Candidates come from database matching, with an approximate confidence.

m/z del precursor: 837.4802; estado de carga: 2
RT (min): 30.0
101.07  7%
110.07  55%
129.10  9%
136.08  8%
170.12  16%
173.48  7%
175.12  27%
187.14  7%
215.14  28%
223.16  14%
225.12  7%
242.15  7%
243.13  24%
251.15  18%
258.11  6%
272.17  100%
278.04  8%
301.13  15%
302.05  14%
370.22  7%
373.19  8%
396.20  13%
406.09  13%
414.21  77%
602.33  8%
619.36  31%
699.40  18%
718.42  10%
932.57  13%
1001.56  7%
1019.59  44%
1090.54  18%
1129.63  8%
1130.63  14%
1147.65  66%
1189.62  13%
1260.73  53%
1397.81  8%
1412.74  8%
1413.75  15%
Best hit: IYHLQSK(hib)VPTFVR (0.90)
Formula: C79H124N20O20; Monoisotopic mass: 1672.9301 Da; Explained intensity: 63%; Cleavages seen: 8 of 12; Protein match: Phosphatidylinositol transfer protein alpha isoform (Pitpna, P53810); Location: 62-74; Taxon: Mus musculus; Precursor neutral mass: 1672.946 Da; Residues whose order the peaks leave open: I1-Y2, P9-V12
Fragment matches: 101.07 (immonium Q); 110.07 (immonium H); 136.08 (immonium Y); 175.12 (y1); 223.16 (int. HL-28); 242.15 (int. LQ); 251.15 (int. HL); 301.13 (int. YH); 396.20 (b3-18); 414.21 (b3); 602.33 (y5-17); 619.36 (y5); 699.40 (y11^2); 718.42 (y6); 932.57 (y7); 1001.56 (y8-18); 1019.59 (y8); 1129.63 (y9-18); 1130.63 (y9-17); 1147.65 (y9); 1260.73 (y10); 1397.81 (y11)

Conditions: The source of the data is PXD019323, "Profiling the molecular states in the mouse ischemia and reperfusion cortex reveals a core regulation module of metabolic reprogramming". Organism of origin: Mus musculus. Proteolysis was carried out with trypsin. Spectra were acquired by HCD fragmentation; the instrument was Q Exactive Plus.